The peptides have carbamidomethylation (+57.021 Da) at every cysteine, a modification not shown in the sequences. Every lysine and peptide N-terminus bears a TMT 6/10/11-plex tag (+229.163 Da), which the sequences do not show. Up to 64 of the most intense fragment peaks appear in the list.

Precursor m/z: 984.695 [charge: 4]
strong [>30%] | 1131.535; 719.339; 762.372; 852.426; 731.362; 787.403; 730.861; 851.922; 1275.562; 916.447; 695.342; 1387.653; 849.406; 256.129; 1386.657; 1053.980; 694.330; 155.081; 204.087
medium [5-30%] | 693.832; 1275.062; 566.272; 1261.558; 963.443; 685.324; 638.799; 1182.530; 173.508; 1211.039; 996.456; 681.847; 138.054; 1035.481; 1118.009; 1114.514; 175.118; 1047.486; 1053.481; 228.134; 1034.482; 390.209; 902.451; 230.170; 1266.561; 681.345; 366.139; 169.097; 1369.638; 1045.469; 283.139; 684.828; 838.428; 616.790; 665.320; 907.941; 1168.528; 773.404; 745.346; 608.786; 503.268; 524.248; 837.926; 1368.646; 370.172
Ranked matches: {"GSETDGRDQTIALEECN(+0.98)QEGEPGTPANSPSSTSQR": "60%", "GSETDGRDQTIALEECNQ(+0.98)EGEPGTPANSPSSTSQR": "35%"}
Source protein: Immunoglobulin superfamily member 1 (IGSF1, Q8N6C5)
Measured neutral mass: 3934.751 Da
Explained peaks, assuming the first:
ion	m/z
y11	1131.535
b5	719.339
y7	762.372
b14++ iso1	852.426
b12++ iso1	731.362
b13++	787.403
b12++	730.861
b14++	851.922
b21++	1275.562
b15++	916.447
b11++	695.342
y14 iso1	1387.653
y8	849.406
PGT internal	256.129
y14	1386.657
b17++	1053.980
y14++ iso1	694.330
PG internal	155.081
y14++	693.832
y11++	566.272
y9	963.443
y14-NH3++	685.324
b10++	638.799
b19++	1182.530
b20++	1211.039
b16++	996.456
y10 iso1	1035.481
b18++	1118.009
y11-NH3	1114.514
y1	175.118
b8	1047.486
y10	1034.482
y3	390.209
cleaved tag	230.170
b21-H2O++	1266.561
PA internal	169.097
y14-NH3	1369.638
b17-NH3++	1045.469
PAN internal	283.139
y14-H2O++	684.828
y12++	616.790
y6	665.320
b15-NH3++	907.941
y7-NH3	745.346
b3	503.268
b8++	524.248
y14-H2O	1368.646
PANS internal	370.172

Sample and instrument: Derived from Homo sapiens. SDS lysis of frozen tumour tissue, pooling per subgroup, trypsin digestion, TMT 4-plex labelling, basic pH RP fractionation into 12 fractions, TiO2 phosphopeptide enrichment; nanoLC-MS/MS on Orbitrap Fusion/Velos, HCD, data-dependent. Sample conditions: material: pituitary tumour tissue; clinical group: non-functioning pituitary tumour; extract: TiO2 phosphopeptide enrichment; tmt channels: non-invasive/non-recurrent (126), invasive (127, 129), recurrent (130); fraction: bRPLC fraction 10. Proteolysis was carried out with trypsin. Fragmentation type: HCD.